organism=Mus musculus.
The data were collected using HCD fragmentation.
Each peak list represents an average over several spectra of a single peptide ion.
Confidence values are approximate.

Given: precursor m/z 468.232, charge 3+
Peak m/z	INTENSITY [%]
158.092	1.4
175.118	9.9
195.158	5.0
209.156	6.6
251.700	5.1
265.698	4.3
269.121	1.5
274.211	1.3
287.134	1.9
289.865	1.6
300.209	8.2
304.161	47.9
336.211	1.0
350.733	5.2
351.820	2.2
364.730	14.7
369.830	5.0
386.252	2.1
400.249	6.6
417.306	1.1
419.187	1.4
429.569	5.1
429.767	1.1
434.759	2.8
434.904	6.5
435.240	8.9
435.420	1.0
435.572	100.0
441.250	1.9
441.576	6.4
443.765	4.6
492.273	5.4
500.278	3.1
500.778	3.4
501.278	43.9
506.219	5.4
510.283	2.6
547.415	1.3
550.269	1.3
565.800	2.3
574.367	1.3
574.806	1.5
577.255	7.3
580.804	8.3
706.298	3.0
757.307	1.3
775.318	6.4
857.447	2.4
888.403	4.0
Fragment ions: y1 +R 175.118 | y2 +E 304.161 | y3 +D 419.187 | y4 +S 506.219 | y5 +A 577.255 | y6 +E 706.298 | b1 +(itraq4)-K(itraq4) 417.306 | b1^2 209.156 | b2^2 +L 265.698 | b7^2 550.269 | y1-NH3 158.092 | y2-NH3 287.134 | y7-H3PO4 775.318 | y8-H3PO4 888.403 | b3-H3PO4^2 300.209 | b4-H3PO4^2 364.730 | b5-H3PO4^2 400.249 | b6-H3PO4^2 443.765 | b7-H3PO4^2 501.278 | b8-H3PO4^2 565.800 | precursor-H3PO4^3 435.572
Best hit: (itraq4)-K(itraq4)LS(ph)EASDER
Confidence in the match: 99%
Other candidates: none
Modified residues: an iTRAQ 4-plex tag on the N-terminus, an iTRAQ 4-plex tag on K1 and phosphorylation on S3; Theoretical neutral mass: 1401.6745 Da; Matched intensity: 75%; Bonds covered: 8 of 8; Protein's organism: Mus musculus; Residues whose order the peaks leave open: none